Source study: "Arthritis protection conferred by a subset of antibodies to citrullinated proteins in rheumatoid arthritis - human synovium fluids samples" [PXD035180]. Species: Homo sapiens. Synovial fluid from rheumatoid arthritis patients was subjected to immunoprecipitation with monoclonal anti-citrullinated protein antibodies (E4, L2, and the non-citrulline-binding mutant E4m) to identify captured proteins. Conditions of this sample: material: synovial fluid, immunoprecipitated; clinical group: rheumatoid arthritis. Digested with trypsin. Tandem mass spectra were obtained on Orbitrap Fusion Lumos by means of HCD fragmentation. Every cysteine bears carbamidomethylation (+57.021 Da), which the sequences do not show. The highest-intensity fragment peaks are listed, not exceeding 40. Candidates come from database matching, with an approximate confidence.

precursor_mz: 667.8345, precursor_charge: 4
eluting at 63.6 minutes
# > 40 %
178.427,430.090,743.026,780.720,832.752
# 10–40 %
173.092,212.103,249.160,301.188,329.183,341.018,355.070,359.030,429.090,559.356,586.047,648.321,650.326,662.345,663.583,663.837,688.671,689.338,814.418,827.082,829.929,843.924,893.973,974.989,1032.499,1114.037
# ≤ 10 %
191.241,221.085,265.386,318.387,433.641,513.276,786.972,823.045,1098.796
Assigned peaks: 559.36 y5, 843.92 y13^2+, 974.99 y15^2+ +YV, 650.33 y15^3+, 1032.50 y16^2+ +D, 688.67 y16^3+, 1114.04 y17^2+ +Y, 743.03 y17^3+, 780.72 y18^3+ +L, 832.75 y20^3+ +GV, 173.09 b2 +AT, 329.18 b4 +GV, 212.10 b3-H2O, 301.19 a4, 663.58 prec-NH3^4+, 663.84 prec-NH3^4+ isotope
Proposed sequence: ATGVLYDYVNKYHW(diox)EHTGLTLR
Posterior probability: 35%
Lower-ranked matches: none of these (65%)